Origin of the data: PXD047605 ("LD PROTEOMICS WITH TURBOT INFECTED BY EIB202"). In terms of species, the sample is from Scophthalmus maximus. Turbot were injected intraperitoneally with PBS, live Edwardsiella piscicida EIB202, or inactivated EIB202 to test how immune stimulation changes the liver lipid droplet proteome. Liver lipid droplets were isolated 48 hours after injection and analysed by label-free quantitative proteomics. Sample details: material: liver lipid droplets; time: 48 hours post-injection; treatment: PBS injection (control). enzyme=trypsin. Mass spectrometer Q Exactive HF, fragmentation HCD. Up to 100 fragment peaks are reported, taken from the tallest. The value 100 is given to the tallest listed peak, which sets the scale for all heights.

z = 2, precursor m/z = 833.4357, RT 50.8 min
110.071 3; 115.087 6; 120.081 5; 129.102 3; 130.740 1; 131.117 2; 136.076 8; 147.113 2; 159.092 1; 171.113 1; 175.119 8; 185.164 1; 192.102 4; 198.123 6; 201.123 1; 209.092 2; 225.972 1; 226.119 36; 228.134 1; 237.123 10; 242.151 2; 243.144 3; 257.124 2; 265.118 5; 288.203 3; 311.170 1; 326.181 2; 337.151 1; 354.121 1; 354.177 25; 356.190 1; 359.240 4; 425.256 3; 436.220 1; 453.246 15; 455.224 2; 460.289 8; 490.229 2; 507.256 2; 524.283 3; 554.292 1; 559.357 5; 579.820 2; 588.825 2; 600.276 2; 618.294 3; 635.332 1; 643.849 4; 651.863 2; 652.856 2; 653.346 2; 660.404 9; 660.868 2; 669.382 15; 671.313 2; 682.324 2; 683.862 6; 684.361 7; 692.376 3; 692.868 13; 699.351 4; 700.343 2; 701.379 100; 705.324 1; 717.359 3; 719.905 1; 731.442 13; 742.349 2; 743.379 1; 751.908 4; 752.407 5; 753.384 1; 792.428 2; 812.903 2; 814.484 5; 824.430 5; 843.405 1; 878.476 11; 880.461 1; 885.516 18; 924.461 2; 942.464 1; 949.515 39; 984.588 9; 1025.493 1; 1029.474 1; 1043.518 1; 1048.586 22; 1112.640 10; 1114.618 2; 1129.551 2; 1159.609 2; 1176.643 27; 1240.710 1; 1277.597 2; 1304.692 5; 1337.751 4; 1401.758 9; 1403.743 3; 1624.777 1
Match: YTPQQVAM(ox)ATVTALR
Match confidence: 0.99
Mods: oxidation on M8
Formula: C72H120N20O23S
Calculated mass: 1664.8556 Da
Precursor mass error: +0.8 ppm
Matched intensity: 83%
Measured neutral mass: 1664.857 Da
Residues whose order the peaks leave open: none
Ion assignments: imm(Y) (136.076); int(VA) (171.113); y1 (175.119); int(PQ-CO) (198.123); int(TV) (201.123); int(PQ) (226.119); int(QV) (228.134); a2 (237.123); int(QQ) (257.124); b2 (265.118); y2 (288.203); int(PQQ) (354.177); y3 (359.240); int(PQQV) (453.246); int(TPQQ) (455.224); y4 (460.289); b4 (490.229); int(PQQVA) (524.283); y5 (559.357); y11-H2O 2+ (579.820); y11 2+ (588.825); b5-H2O (600.276); b5 (618.294); y12-H2O 2+ (643.849); y12 2+ (652.856); y6 (660.404); y13-CH4SO 2+ (669.382); y13-H2O 2+ (692.376); y13-NH3 2+ (692.868); b6-H2O (699.351); y13 2+ (701.379); b6 (717.359); y14-CH4SO 2+ (719.905); y7 (731.442); y14 2+ (751.908); y14 2+ M+1 (752.407); y8-CH4SO (814.484); precursor-H2O 2+ (824.430); y8 (878.476); y9-CH4SO (885.516); b9-CH4SO (942.464); y9 (949.515); y10-CH4SO (984.588); b10-CH4SO (1043.518); y10 (1048.586); y11-CH4SO (1112.640); y11-NH3 (1159.609); y11 (1176.643); y12-CH4SO (1240.710); y12 (1304.692); y13-CH4SO (1337.751); y13 (1401.758)